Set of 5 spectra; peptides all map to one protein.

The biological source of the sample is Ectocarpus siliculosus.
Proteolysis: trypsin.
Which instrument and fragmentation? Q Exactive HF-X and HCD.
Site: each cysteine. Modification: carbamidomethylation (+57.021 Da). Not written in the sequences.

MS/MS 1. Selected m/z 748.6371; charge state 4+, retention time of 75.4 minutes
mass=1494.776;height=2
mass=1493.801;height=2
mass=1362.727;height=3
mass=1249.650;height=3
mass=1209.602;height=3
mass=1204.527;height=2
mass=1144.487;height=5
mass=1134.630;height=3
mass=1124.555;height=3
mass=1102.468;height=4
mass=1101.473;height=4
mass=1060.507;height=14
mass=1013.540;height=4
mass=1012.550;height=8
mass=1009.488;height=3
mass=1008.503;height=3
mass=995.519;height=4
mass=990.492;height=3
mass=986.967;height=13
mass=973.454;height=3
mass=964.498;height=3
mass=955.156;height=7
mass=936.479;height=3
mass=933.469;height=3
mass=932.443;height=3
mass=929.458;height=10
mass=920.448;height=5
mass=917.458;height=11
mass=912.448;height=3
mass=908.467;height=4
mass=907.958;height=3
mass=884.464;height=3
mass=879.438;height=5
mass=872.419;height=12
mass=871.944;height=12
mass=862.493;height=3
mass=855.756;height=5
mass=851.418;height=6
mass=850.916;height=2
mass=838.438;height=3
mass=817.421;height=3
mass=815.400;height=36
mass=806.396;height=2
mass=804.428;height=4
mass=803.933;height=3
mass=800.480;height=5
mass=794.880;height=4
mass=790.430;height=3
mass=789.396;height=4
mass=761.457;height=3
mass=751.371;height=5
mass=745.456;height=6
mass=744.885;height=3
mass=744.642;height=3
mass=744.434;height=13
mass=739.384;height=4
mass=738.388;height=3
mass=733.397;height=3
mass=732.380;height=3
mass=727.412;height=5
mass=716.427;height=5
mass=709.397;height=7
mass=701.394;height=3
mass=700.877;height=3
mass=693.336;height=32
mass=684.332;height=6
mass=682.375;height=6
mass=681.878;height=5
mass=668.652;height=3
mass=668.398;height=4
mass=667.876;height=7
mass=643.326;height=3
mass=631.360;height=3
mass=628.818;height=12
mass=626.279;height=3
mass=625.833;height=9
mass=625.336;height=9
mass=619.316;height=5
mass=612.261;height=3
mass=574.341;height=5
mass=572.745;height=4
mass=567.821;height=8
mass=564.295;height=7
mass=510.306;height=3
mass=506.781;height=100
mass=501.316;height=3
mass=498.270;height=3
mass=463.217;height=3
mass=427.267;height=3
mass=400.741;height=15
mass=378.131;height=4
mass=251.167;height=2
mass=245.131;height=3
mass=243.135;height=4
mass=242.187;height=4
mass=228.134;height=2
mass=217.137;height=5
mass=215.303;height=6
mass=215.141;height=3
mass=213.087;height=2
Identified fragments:
251.167	y4(2+)
701.394	y6
800.480	y7
400.741	y7(2+)
1012.550	y9
506.781	y9(2+)
564.295	y10(2+)
628.818	y11(2+)
693.336	y12(2+)
815.400	y14(2+)
871.944	y15(2+)
929.458	y16(2+)
986.967	y17(2+)
1060.507	y18(2+)
1124.555	y19(2+)
1209.602	y21(2+)
855.756	y22(3+)
879.438	y23(3+)
917.458	y24(3+)
955.156	y25(3+)
242.187	b2
427.267	b4
574.341	b5
631.360	b6
744.434	b7
510.306	b9(2+)
1134.630	b10
567.821	b10(2+)
1249.650	b11
625.336	b11(2+)
1362.727	b12
681.878	b12(2+)
1493.801	b13
803.933	b14(2+)
990.492	b17(2+)
995.519	y9-NH3
498.270	y9-NH3(2+)
684.332	y12-H2O(2+)
806.396	y14-H2O(2+)
920.448	y16-H2O(2+)
727.412	b7-NH3
738.388	b13-H2O(2+)
213.087	internal DP
215.141	internal IE-CO
217.137	internal LM-CO
228.134	internal LN
243.135	internal IE
245.131	internal LM
378.131	internal FDD
625.833	b11(2+) iso1
682.375	b12(2+) iso1
804.428	b14(2+) iso1
Suggested sequence: KLNAFGLKFDDLMIEEDPDVAEAVRR (near certain)

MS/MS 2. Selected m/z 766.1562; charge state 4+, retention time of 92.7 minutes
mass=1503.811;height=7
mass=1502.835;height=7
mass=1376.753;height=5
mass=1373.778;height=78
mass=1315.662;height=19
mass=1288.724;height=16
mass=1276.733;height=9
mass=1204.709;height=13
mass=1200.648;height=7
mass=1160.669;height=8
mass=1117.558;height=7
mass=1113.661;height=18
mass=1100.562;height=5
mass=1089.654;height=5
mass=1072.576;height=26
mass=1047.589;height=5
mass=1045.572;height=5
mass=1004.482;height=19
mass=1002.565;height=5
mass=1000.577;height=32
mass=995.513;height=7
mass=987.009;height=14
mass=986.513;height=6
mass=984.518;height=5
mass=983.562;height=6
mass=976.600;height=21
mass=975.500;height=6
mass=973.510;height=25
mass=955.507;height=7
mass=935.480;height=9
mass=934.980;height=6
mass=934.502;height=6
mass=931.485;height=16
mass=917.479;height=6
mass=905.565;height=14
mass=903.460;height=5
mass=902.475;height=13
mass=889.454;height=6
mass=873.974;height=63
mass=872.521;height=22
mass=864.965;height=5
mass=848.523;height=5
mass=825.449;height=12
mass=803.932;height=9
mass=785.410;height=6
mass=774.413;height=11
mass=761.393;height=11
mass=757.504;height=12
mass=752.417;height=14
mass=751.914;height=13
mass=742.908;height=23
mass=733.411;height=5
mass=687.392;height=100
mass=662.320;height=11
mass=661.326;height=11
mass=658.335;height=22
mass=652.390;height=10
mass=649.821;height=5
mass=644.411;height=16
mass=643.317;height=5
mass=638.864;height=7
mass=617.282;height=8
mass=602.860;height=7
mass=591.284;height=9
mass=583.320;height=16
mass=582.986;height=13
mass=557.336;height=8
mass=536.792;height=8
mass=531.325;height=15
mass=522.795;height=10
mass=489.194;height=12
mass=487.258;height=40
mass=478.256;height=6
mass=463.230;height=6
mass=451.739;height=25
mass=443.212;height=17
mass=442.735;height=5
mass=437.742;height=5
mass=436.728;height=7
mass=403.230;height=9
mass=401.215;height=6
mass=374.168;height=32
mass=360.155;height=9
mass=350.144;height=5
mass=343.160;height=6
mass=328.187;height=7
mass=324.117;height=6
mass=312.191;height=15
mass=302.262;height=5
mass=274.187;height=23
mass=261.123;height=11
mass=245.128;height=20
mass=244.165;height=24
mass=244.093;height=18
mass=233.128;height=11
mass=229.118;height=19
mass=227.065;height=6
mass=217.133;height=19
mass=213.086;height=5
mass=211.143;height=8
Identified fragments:
274.187	y2
403.230	y3
531.325	y4
644.411	y5
872.521	y7
1000.577	y8
1113.661	y9
557.336	y9(2+)
1276.733	y10
638.864	y10(2+)
1373.778	y11
687.392	y11(2+)
751.914	y12(2+)
825.449	y13(2+)
873.974	y14(2+)
582.986	y14(3+)
931.485	y15(2+)
995.513	y16(2+)
917.479	y23(3+)
312.191	b3
661.326	b6
774.413	b7
902.475	b8
451.739	b8(2+)
973.510	b9
487.258	b9(2+)
1072.576	b10
536.792	b10(2+)
1315.662	b12
658.335	b12(2+)
742.908	y12-H2O(2+)
864.965	y14-H2O(2+)
986.513	y16-H2O(2+)
987.009	y16-NH3(2+)
643.317	b6-H2O
442.735	b8-H2O(2+)
955.507	b9-H2O
478.256	b9-H2O(2+)
649.821	b12-NH3(2+)
211.143	internal PL
213.086	internal PD
217.133	internal PF-CO
229.118	internal DI
233.128	internal PY-CO
244.093	internal QD
245.128	internal PF
261.123	internal PY
343.160	internal VQD
350.144	internal PDH
360.155	internal DPF
374.168	internal PFE
463.230	internal LPDH
489.194	internal DPFE
591.284	internal PDHIQ
583.320	y14(3+) iso1
752.417	y12(2+) iso1
Suggested sequence: TPLPDHIQAVQDPFEPYLQDIIKEVR (near certain)

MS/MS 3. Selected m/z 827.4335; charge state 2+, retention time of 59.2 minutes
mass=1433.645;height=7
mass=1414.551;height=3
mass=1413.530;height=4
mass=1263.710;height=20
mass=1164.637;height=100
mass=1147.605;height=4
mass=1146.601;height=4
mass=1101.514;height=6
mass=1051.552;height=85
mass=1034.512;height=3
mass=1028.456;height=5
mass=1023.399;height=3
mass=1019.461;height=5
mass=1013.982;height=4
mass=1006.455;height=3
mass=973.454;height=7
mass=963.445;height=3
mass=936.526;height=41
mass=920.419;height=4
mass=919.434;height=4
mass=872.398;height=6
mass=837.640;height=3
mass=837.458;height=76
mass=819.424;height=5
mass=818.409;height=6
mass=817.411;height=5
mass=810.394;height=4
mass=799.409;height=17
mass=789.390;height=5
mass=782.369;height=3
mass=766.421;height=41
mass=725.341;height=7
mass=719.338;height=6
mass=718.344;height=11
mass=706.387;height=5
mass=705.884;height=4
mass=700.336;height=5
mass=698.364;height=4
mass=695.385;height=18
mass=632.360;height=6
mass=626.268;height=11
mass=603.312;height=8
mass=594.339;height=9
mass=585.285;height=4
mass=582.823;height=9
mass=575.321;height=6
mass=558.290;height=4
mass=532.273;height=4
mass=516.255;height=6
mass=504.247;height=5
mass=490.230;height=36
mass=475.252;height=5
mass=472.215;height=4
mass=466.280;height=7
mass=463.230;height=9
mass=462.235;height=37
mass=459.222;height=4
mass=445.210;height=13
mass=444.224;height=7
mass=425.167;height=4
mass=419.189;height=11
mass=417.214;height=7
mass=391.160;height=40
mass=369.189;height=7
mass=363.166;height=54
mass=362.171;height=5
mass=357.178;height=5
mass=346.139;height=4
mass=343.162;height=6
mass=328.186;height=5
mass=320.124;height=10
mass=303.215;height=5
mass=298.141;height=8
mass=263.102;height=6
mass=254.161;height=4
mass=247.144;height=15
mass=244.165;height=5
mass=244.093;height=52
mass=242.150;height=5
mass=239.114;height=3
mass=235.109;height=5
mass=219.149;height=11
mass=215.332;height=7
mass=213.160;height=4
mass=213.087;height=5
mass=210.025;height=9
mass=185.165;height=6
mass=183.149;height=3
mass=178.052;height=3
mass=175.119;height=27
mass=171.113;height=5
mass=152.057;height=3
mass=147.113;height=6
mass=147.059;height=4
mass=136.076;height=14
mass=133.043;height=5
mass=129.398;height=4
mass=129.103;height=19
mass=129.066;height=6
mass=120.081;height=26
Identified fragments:
175.119	y1
303.215	y2
466.280	y3
594.339	y4
695.385	y5
766.421	y6
837.458	y7
936.526	y8
1051.552	y9
1164.637	y10
582.823	y10(2+)
1263.710	y11
632.360	y11(2+)
705.884	y12(2+)
129.066	b2
244.093	b3
391.160	b4
490.230	b5
603.312	b6
718.344	b7
817.411	b8
1147.605	y10-NH3
472.215	b5-H2O
700.336	b7-H2O
799.409	b8-H2O
363.166	a4
462.235	a5
575.321	a6
171.113	internal VA
185.165	internal VL-CO
213.160	internal VL
219.149	internal FV-CO
235.109	internal DF-CO
242.150	internal VAA
247.144	internal FV
263.102	internal DF
320.124	internal GDF
328.186	internal VLD
357.178	internal DVAA
362.171	internal DFV
419.189	internal GDFV
475.252	internal DFVL
120.081	imm F
136.076	imm Y
706.387	y12(2+) iso1
Suggested sequence: AGDFVLDVAATQYKR (near certain)

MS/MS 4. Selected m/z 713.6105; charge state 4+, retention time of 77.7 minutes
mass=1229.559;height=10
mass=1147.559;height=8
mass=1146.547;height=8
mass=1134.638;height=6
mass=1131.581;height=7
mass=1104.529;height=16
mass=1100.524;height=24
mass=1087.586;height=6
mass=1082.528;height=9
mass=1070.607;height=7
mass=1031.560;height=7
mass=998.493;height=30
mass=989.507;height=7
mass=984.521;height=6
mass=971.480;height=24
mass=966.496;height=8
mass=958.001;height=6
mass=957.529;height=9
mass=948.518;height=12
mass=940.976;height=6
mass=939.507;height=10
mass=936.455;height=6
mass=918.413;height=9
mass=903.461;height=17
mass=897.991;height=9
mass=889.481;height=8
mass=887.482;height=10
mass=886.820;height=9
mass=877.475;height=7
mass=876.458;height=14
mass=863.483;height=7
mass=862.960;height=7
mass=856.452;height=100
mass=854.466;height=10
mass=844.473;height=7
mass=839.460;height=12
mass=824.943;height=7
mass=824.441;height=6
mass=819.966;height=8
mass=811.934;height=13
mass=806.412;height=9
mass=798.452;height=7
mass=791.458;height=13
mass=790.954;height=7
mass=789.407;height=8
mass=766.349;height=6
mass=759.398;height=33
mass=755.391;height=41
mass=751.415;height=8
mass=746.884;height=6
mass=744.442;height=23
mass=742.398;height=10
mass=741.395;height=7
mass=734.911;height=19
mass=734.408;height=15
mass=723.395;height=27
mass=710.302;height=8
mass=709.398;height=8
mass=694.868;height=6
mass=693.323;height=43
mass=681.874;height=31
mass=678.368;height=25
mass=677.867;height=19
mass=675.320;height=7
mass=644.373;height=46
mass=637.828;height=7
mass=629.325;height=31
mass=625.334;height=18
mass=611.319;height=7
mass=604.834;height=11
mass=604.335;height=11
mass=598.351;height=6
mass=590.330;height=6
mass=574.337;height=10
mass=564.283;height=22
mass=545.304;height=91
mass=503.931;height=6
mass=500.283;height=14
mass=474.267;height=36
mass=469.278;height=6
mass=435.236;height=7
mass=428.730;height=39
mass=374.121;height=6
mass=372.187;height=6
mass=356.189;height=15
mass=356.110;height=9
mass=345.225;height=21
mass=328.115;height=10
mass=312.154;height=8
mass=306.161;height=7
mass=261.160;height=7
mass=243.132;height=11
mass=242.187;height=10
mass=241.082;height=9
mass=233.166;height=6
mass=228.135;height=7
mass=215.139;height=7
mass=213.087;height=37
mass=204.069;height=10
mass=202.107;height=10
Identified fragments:
345.225	y3
474.267	y4
545.304	y5
644.373	y6
759.398	y7
856.452	y8
428.730	y8(2+)
971.480	y9
1100.524	y10
1229.559	y11
242.187	b2
574.337	b5
744.442	b7
1134.638	b10
625.334	b11(2+)
681.874	b12(2+)
755.391	b13(2+)
503.931	b13(3+)
811.934	b14(2+)
876.458	b15(2+)
940.976	b16(2+)
998.493	b17(2+)
1104.529	b19(2+)
741.395	y7-H2O
746.884	b13-NH3(2+)
213.087	internal DP
215.139	internal IE-CO
243.132	internal IE
312.154	internal PDV
328.115	internal DPD
356.110	internal EED-H2O
374.121	internal EED
Suggested sequence: KLNAFGLKFDDLM[Oxidation]IEEDPDVAEAVR (near certain)
Looks chimeric with: LNQLKPVNYHFIIGSSTFLLKNEPLEEM[Oxidation]LR, 5+, precursor 712.79. Ions: b2 228.135, y3 435.236, b4 469.278, y4 564.283, y5 693.323, y6 806.412, y7 903.461, b9 1070.607, y9 1146.547

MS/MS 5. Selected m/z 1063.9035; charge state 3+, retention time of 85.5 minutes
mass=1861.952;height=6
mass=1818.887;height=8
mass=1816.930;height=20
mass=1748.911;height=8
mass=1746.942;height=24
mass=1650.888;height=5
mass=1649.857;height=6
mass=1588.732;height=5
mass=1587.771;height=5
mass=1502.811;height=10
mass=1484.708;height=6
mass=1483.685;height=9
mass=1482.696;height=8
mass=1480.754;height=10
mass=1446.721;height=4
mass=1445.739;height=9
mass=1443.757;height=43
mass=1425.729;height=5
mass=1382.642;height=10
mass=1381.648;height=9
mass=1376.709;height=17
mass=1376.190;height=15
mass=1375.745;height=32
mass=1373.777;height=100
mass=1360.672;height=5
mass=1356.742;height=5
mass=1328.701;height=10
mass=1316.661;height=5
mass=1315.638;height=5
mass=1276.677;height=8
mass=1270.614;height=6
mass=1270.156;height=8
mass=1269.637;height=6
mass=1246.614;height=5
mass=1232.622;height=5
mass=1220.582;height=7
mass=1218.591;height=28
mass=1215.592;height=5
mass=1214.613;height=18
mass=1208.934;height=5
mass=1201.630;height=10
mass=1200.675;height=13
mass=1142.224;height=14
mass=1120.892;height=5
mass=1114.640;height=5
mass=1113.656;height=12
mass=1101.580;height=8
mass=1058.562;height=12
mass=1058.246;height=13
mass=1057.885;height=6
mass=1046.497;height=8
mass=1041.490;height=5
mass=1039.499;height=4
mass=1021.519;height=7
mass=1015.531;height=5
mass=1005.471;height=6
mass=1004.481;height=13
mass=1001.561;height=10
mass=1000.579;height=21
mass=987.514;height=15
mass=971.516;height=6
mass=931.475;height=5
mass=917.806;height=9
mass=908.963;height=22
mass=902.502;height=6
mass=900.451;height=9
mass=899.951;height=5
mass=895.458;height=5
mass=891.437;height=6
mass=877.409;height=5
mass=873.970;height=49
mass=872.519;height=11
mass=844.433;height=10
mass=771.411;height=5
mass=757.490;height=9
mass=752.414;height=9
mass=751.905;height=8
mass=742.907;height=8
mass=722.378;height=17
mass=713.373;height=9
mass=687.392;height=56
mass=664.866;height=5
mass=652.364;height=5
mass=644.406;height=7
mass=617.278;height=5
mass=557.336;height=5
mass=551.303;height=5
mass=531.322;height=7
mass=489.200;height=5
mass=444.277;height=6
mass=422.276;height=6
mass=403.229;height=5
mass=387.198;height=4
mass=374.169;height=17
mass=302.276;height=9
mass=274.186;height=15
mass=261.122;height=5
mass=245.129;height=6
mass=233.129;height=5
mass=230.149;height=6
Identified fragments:
274.186	y2
403.229	y3
531.322	y4
644.406	y5
757.490	y6
872.519	y7
1000.579	y8
1113.656	y9
557.336	y9(2+)
1373.777	y11
687.392	y11(2+)
1502.811	y12
751.905	y12(2+)
1649.857	y13
1746.942	y14
873.970	y14(2+)
1861.952	y15
931.475	y15(2+)
1480.754	y25(2+)
987.514	y25(3+)
230.149	b2
652.364	b6
902.502	b8
551.303	b10(2+)
1200.675	b11
664.866	b12(2+)
1443.757	b13
722.378	b13(2+)
844.433	b15(2+)
1816.930	b16
908.963	b16(2+)
1356.742	y11-NH3
742.907	y12-H2O(2+)
422.276	b4-H2O
771.411	b7-H2O
1425.729	b13-H2O
713.373	b13-H2O(2+)
899.951	b16-H2O(2+)
900.451	b16-NH3(2+)
1057.885	parent-H2O(3+)
233.129	internal PY-CO
245.129	internal PF
261.122	internal PY
374.169	internal PFE
Suggested sequence: KTPLPDHIQAVQDPFEPYLQDIIKEVR (near certain)

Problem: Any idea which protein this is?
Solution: Ubiquinol cytochrome c reductase subunit QCR7 (QCR, D8LK78).

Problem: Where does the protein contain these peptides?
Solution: AGDFVLDVAATQYKR (8-22), KLNAFGLKFDDLMIEEDPDVAEAVR (27-51), KLNAFGLKFDDLMIEEDPDVAEAVRR (27-52), KTPLPDHIQAVQDPFEPYLQDIIKEVR (75-101), TPLPDHIQAVQDPFEPYLQDIIKEVR (76-101).

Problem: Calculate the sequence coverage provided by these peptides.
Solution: 68 out of 113 residues (60%).